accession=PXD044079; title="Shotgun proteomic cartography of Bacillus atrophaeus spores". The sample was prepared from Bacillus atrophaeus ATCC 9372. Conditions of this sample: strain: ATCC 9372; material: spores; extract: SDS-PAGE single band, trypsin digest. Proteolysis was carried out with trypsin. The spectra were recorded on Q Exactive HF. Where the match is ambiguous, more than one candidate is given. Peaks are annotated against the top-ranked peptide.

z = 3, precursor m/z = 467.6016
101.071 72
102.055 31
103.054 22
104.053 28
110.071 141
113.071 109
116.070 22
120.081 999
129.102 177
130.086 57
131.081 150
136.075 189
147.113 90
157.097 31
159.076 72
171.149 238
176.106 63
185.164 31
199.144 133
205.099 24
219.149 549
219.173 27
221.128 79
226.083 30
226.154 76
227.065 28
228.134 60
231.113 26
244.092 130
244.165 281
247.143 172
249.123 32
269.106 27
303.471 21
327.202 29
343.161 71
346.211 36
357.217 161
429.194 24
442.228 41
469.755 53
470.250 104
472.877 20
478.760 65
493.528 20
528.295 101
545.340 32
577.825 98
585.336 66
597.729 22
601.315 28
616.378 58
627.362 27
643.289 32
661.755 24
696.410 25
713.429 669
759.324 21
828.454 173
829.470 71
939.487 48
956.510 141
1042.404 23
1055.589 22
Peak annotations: y1 = 147.113, y4 = 545.340, y5 = 616.378, y6 = 713.429, y6++ = 357.217, y7 = 828.454, y8 = 956.510, y8++ = 478.760, y9 = 1055.589, y9++ = 528.295, y10++ = 577.825, y11++ = 627.362, b2 = 247.143, b3 = 346.211, y1-H2O = 129.102, y1-NH3 = 130.086, y8-NH3 = 939.487, y8-H2O++ = 469.755, y8-NH3++ = 470.250, a2 = 219.149, internal VV-CO = 171.149, internal VV = 199.144, internal VQ = 228.134, internal QD = 244.092, internal VVQ = 327.202, internal VQD = 343.161, internal VVQD = 442.228, Q immonium = 101.071, E immonium = 102.055, F immonium = 120.081
Top candidate: FVVVQDPALREK [0.99]
Formula: C64H105N17O18
Theoretical neutral mass: 1399.7823 Da
Mass error: +0.4 ppm
Explained intensity: 71%
Bonds covered: 9 of 11
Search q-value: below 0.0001
Organism: Bacillus atrophaeus
Neutral mass: 1399.783 Da